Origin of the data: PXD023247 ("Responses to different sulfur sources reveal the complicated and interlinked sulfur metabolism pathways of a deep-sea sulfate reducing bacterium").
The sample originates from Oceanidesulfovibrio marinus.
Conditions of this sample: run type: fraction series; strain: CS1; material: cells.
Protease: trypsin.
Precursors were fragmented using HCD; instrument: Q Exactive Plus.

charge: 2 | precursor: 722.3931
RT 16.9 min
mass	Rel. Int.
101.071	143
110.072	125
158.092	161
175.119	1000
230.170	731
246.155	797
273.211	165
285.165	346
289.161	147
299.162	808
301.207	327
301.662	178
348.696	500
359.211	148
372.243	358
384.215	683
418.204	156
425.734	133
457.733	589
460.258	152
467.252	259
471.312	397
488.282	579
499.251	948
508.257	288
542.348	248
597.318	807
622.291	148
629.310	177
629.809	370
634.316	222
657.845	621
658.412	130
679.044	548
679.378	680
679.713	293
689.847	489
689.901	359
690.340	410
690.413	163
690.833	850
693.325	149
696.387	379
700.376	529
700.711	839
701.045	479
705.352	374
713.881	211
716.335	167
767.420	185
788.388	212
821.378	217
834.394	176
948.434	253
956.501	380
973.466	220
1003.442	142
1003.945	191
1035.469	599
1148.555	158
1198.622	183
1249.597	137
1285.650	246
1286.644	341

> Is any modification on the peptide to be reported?
Yes, the peptide has a TMT 6/10/11-plex tag on the N-terminus.

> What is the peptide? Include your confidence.
  [TMT6plex]-AAVANGQDIEAR - firm

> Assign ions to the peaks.
m/z 101.071: Q immonium
m/z 158.092: y_1-17
m/z 175.119: y_1
m/z 230.170: cleaved tag
m/z 246.155: y_2
m/z 273.211: a_1
m/z 301.207: b_1
m/z 372.243: b_2
m/z 471.312: b_3
m/z 488.282: y_4
m/z 542.348: b_4
m/z 696.387: b_6-17
m/z 713.881: prec-17^2
m/z 788.388: y_7
m/z 956.501: b_8
m/z 973.466: y_9
m/z 1198.622: b_10

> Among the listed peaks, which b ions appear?
b1, b2, b3, b4, b8 and b10.

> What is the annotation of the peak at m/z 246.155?
The m/z 246.155 peak is y_2, meaning the last 2 residues (AR), charge 1+.

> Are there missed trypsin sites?
No site was missed.